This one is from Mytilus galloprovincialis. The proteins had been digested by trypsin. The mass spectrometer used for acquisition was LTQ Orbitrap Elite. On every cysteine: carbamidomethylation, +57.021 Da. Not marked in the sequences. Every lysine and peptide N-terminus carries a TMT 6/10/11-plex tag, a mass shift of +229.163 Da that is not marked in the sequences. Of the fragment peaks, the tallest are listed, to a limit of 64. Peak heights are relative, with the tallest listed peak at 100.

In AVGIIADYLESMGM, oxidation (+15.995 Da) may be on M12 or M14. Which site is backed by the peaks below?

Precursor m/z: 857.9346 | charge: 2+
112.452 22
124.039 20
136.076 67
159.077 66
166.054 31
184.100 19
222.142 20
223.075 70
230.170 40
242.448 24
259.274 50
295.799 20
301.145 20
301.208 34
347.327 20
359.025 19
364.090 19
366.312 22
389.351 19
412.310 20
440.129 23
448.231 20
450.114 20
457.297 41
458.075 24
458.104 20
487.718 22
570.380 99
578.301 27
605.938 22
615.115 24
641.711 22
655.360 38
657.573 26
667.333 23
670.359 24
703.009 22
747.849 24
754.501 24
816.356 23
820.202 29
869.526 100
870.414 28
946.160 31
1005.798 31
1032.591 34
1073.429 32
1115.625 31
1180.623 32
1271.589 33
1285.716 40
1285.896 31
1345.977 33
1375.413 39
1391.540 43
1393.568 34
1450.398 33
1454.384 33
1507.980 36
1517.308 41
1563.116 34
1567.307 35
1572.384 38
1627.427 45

The modification is on M14: AVGIIADYLESMGM[+15.9949]. Looking at y1 at 166.054 and y2 at 223.075, the match is with M14, not with M12.

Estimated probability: 0.99
Marked peaks: y1 166.05; y2 223.08; b1 301.21; b3 457.30; b4 570.38; b6 754.50; b7 869.53; b8 1032.59; y2-CH4SO 159.08; Y immonium 136.08; cleaved tag 230.17